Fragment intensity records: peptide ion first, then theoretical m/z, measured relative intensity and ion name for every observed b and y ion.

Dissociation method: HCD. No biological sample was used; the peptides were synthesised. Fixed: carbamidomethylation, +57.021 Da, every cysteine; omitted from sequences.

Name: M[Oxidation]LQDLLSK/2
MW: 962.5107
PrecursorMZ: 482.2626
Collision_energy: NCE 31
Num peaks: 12
147.113 549 y1
234.145 999 y2
261.127 300 b2
347.229 383 y3
352.203 33 y6++
389.185 133 b3
460.313 300 y4
504.212 150 b4
575.340 516 y5
617.296 50 b5
703.398 949 y6
816.483 300 y7

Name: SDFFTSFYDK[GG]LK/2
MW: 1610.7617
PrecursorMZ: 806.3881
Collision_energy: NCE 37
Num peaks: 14
147.113 150 y1
203.066 649 b2
260.197 160 y2
350.135 989 b3
497.203 60 b4
502.335 709 y3
598.251 40 b5
617.362 619 y4
780.425 759 y5
927.493 609 y6
1014.525 999 y7
1115.573 999 y8
1262.642 330 y9
1409.710 30 y10

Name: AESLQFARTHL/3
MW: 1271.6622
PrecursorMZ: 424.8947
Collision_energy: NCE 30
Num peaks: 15
132.102 300 y1
201.087 559 b2
269.161 140 y2
288.119 50 b3
299.177 30 y5++
370.208 70 y3
372.711 140 y6++
436.741 300 y7++
493.283 200 y8++
526.310 130 y4
536.799 629 y9++
597.347 390 y5
601.320 150 y10++
744.415 999 y6
872.474 659 y7

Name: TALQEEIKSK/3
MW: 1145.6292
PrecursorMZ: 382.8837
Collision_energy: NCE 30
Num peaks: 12
147.113 759 y1
173.092 649 b2
234.145 460 y2
286.176 260 b3
362.240 490 y3
431.237 300 y7++
475.324 300 y4
487.779 430 y8++
523.298 160 y9++
604.366 340 y5
733.409 999 y6
861.468 380 y7

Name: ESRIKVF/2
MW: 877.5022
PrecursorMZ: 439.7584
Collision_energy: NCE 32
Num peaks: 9
166.086 619 y1
265.155 110 y2
357.219 470 b6++
373.183 170 b3
375.237 80 y6++
486.267 80 b4
614.362 999 b5
713.430 330 b6
749.467 60 y6

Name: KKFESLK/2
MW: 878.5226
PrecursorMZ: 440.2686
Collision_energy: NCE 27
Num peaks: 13
147.113 450 y1
257.197 110 b2
260.197 100 y2
347.229 170 y3
367.216 20 b6++
376.221 90 y6++
404.266 30 b3
476.271 130 y4
533.308 40 b4
620.340 40 b5
623.340 939 y5
733.424 290 b6
751.435 999 y6

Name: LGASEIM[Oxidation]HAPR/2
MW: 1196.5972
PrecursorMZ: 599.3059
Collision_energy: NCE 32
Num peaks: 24
171.113 639 b2
175.119 140 y1
242.150 270 b3
272.172 869 y2
314.155 40 y5++
329.182 80 b4
343.209 500 y3
370.697 120 y6++
435.219 90 y7++
458.225 160 b5
478.735 480 y8++
480.268 599 y4
514.253 539 y9++
542.764 999 y10++
571.309 40 b6
627.303 500 y5
718.344 30 b7
740.387 420 y6
855.403 90 b8
869.430 250 y7
926.440 140 b9
956.462 390 y8
1027.499 140 y9
1084.520 260 y10

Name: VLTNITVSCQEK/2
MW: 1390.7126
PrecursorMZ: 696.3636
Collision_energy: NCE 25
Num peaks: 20
147.113 30 y1
213.160 290 b2
276.155 20 y2
314.207 100 b3
404.214 20 y3
428.250 150 b4
539.763 10 y9++
541.334 170 b5
564.245 80 y4
590.287 140 y10++
642.382 30 b6
646.829 30 y11++
651.277 420 y5
741.451 30 b7
750.345 270 y6
851.393 999 y7
964.477 200 y8
1078.520 200 y9
1179.567 370 y10
1292.651 20 y11